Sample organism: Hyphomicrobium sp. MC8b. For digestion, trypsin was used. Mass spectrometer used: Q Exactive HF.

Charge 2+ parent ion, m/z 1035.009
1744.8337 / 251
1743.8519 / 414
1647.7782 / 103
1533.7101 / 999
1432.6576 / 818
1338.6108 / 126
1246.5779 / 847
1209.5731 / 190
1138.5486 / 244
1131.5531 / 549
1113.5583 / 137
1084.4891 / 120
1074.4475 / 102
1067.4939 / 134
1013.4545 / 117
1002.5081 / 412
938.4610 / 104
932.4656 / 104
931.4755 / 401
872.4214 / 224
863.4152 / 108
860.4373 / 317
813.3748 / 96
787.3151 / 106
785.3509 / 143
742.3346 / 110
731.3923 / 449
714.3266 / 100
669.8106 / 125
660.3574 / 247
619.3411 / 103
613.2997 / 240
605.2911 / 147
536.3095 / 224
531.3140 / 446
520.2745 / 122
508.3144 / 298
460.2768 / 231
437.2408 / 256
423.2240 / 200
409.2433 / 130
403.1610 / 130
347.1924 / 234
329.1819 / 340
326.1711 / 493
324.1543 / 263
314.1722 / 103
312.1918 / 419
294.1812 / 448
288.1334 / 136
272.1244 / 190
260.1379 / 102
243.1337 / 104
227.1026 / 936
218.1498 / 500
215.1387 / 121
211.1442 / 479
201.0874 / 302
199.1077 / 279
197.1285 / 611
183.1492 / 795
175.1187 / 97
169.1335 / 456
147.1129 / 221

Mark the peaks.
147.1129 -> y1 +K | 218.1498 -> y2 +A | 347.1924 -> y3 +E | 460.2768 -> y4 +L | 531.3140 -> y5 +A | 660.3574 -> y6 +E | 731.3923 -> y7 +A | 860.4373 -> y8 +E | 931.4755 -> y9 +A | 1002.5081 -> y10 +A | 1131.5531 -> y11 +E | 1246.5779 -> y12 +D | 1432.6576 -> y13 +W | 1533.7101 -> y14 +T | 1743.8519 -> y16 +PI | 872.4214 -> y16++ | 197.1285 -> b2 +VP | 326.1711 -> b3 +E | 423.2240 -> b4 +P | 536.3095 -> b5 +I | 938.4610 -> b8 +TWD | 1067.4939 -> b9 +E | 1138.5486 -> b10 +A | 1209.5731 -> b11 +A | 1338.6108 -> b12 +E | 329.1819 -> y3-H2O | 863.4152 -> y16-H2O++ | 619.3411 -> b6-H2O | 169.1335 -> a2 | 508.3144 -> a5 | 183.1492 -> PI-CO internal | 199.1077 -> PE-CO internal | 201.0874 -> EA internal | 211.1442 -> PI internal | 215.1387 -> IT internal | 227.1026 -> PE internal | 243.1337 -> LE internal | 260.1379 -> TW-CO internal | 272.1244 -> EAA internal | 288.1334 -> TW internal | 294.1812 -> PIT-H2O internal | 312.1918 -> PIT internal | 314.1722 -> EAL internal | 324.1543 -> PEP internal | 403.1610 -> TWD internal | 437.2408 -> PEPI internal | 613.2997 -> PITWD internal

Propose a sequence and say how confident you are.
VPEPITWDEAAEAEALEAK - near certain

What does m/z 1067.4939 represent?
The ion observed at m/z 1067.4939 is b9. It represents the first 9 residues (VPEPITWDE), charge 1+.